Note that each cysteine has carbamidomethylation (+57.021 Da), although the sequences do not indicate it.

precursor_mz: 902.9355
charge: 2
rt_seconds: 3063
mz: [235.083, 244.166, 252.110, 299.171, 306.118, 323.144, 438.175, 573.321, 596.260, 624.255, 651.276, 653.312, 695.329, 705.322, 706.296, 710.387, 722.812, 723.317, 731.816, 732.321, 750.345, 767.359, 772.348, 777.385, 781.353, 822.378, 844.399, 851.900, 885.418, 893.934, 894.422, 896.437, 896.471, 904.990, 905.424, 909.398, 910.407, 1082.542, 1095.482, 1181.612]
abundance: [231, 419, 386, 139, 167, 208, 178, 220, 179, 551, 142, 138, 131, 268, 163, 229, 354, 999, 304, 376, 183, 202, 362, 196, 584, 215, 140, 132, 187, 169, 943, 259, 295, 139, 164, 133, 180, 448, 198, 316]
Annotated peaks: y2 (244.166), y5 (573.321), y6 (710.387), y7 (896.471), y8 (1082.542), y9 (1181.612), y12²⁺ (777.385), b2 (252.110), b3 (323.144), b4 (438.175), b5 (624.255), b6 (723.317), b7 (909.398), b8 (1095.482), b11²⁺ (731.816), b12²⁺ (781.353), b2-NH3 (235.083), b3-NH3 (306.118), b6-H2O (705.322), b6-NH3 (706.296), b11-H2O²⁺ (722.812), b12-H2O²⁺ (772.348), a5 (596.260), a6 (695.329), p-H2O²⁺ (893.934), p-NH3²⁺ (894.422), b11²⁺ M+1 (732.321)
Suggested sequence: NHADWVWWHETVPK 99%
PTMs: none
Elemental formula: C86H113N23O21
Explained intensity: 80%
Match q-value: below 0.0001

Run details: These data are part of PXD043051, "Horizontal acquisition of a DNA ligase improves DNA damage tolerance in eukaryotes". The analysed material came from Adineta vaga. The enzyme used for digestion was trypsin. Spectra were acquired on timsTOF Pro.